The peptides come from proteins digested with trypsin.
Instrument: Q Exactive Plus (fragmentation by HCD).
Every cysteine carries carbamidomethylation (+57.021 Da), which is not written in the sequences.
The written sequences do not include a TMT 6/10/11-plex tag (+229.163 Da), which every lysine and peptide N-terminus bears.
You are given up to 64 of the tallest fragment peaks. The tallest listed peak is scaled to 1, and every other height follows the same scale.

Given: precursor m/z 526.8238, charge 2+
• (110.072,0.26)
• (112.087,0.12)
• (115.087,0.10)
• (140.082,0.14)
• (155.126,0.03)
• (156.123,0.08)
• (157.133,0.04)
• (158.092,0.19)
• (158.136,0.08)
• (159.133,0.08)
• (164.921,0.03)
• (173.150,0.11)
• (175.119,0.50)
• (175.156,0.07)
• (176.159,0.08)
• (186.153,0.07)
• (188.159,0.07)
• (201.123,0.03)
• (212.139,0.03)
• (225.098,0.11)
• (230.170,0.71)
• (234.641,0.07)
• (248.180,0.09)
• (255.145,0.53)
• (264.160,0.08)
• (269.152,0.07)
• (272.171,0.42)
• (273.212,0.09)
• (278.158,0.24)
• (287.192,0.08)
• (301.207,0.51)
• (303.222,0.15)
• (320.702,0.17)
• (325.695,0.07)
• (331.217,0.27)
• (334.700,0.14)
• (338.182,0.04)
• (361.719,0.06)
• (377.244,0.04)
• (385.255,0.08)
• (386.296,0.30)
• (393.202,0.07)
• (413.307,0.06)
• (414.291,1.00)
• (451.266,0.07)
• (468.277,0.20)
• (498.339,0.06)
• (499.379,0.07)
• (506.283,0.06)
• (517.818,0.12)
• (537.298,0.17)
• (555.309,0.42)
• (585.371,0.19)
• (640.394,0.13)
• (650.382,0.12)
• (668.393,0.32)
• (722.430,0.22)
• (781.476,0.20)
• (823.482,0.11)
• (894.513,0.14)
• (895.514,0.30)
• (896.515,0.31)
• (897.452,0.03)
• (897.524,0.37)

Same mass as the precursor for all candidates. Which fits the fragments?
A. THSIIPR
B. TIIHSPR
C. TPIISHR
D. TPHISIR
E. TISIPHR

Answer: A

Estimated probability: 99%
Marked peaks: 230.170 is whole tag; 255.145 is y2-NH3; 175.119 is y1; 272.171 is y2; 555.309 is b3; 668.393 is b4; 331.217 is b1; 110.072 is imm(H); 722.430 is y6; 781.476 is b5; 468.277 is b2; 585.371 is y5; 158.092 is y1-NH3; 537.298 is b3-H2O; 303.222 is a1; 334.700 is b4^2; 640.394 is a4; 112.087 is imm(R-NH3); 517.818 is precursor-H2O^2; 650.382 is b4-H2O; 225.098 is internal HS; 385.255 is y3; 325.695 is b4-H2O^2; 451.266 is internal HSII; 361.719 is y6^2; 498.339 is y4; 338.182 is internal HSI; 201.123 is internal SI